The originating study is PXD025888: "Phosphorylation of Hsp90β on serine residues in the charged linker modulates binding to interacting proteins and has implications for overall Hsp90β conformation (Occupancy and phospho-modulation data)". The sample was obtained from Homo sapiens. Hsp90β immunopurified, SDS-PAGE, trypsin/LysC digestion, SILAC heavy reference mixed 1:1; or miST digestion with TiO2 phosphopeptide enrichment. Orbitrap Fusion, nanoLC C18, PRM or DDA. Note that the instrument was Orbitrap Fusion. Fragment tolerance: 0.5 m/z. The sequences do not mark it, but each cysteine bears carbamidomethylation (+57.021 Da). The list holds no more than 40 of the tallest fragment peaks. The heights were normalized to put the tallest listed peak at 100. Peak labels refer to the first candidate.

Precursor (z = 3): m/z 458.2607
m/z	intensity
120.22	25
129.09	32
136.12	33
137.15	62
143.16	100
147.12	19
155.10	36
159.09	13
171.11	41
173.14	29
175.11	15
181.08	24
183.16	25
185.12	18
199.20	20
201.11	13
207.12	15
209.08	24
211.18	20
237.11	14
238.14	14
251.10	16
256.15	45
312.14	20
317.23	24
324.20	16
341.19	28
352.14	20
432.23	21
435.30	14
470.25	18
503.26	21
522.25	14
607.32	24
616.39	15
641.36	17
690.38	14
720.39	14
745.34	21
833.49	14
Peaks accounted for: y1-H2O 137.15; y1 155.10; y2-H2O 238.14; y2 256.15; b3-H2O 312.14; y4 470.25; b5-H2O or y9++ 522.25; y5 607.32; y6 720.39; y7 833.49
Putative IDs: {"QSNPLLIHVDTK[Label:13C(6)15N(2)]": "99%"}
PTMs: a heavy SILAC label on K12
Calculated monoisotopic mass: 1371.7602 Da
Precursor error: +0.1 ppm
Bonds covered: 6 of 11
From protein: Prolyl endopeptidase (PREP, P48147)
Location: 666-677
Species: Homo sapiens
Order taken from the database: Q1-L5, V9-D10